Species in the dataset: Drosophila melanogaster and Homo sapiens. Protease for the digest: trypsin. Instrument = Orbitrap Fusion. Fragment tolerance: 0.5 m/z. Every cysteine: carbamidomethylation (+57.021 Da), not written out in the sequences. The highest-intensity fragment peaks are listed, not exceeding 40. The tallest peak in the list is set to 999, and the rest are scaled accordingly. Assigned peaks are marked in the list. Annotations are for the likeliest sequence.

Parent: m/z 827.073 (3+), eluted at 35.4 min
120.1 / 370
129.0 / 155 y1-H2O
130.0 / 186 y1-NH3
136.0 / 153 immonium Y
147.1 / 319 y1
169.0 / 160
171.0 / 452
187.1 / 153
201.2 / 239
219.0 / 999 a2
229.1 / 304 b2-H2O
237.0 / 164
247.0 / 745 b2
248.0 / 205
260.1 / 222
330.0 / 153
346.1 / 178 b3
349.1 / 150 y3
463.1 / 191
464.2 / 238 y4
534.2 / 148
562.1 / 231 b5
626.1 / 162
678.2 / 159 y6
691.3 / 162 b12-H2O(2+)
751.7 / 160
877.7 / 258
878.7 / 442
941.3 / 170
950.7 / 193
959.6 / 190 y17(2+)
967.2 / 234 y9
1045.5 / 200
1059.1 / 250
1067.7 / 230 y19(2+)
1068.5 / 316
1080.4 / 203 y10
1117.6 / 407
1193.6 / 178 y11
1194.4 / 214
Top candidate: DMVDTYPDLHVILMSATIDTTK
Reliability: confident, 99%
Modified residues: none
Molecular formula: C108H175N25O37S2
Calculated mass: 2478.2022 Da
Bond coverage: 10 of 21
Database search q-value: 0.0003
Protein: Dosage compensation regulator mle (mle, P24785)